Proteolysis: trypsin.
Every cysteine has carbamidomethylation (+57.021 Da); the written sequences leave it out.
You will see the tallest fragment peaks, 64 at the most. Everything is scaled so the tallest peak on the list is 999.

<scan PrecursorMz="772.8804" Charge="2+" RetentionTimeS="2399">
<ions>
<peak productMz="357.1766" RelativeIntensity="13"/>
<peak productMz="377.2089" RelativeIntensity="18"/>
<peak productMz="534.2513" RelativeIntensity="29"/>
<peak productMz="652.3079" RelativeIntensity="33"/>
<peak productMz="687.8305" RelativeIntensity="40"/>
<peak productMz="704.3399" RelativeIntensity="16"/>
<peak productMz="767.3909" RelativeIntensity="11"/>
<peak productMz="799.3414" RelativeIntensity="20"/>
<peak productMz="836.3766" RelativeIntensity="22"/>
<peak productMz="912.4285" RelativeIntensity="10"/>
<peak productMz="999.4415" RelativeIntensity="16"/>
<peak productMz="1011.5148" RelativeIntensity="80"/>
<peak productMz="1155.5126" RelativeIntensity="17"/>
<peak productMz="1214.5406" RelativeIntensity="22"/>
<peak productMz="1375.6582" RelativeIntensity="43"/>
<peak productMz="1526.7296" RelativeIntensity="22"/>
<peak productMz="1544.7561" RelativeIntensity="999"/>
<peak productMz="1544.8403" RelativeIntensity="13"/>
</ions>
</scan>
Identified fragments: 767.3909 (y6); 1011.5148 (y8); 652.3079 (y10²⁺); 687.8305 (y11²⁺); 534.2513 (b5); 1544.7561 (prec)
Best match: GIAYEPFKESFEK
Confidence in the match: fairly high, 90%
Mods: none; Elemental formula: C73H105N15O22; Calculated monoisotopic mass: 1543.7559 Da; Bond coverage: 4 of 12; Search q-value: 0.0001; Neutral mass: 1543.746 Da